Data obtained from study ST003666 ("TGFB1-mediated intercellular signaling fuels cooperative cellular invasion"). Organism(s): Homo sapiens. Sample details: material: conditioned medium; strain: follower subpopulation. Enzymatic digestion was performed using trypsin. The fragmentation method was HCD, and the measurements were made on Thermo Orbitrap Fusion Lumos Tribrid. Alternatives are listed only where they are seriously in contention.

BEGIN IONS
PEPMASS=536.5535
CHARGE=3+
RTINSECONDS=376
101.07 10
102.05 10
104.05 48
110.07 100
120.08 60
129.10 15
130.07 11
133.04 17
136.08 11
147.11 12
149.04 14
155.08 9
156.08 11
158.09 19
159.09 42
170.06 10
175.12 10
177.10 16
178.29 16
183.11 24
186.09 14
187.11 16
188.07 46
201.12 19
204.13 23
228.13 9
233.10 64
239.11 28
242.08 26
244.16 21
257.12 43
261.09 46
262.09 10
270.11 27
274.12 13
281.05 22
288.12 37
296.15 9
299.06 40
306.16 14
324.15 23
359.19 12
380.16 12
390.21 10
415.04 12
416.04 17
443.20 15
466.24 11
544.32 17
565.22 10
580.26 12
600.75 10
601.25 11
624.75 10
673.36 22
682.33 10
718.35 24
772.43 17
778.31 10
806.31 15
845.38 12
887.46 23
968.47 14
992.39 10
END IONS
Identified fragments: 101.07 Imm-Q; 102.05 y1-H2O; 104.05 Imm-M; 110.07 Imm-H; 133.04 Imm-C(cam); 159.09 Imm-W; 233.10 a2; 239.11 y2-H2O; 257.12 y2; 261.09 b2; 443.20 y3; 580.26 y4; 624.75 y9^2; 845.38 y6
Best match: MEVC(+57.02)ENHQHWHT [0.99]
Formula: C67H94N22O21S2; Monoisotopic mass: 1606.6405 Da; Precursor error: -1.2 ppm; Share of listed intensity explained: 34%; Species: Homo sapiens; Precursor neutral mass: 1606.639 Da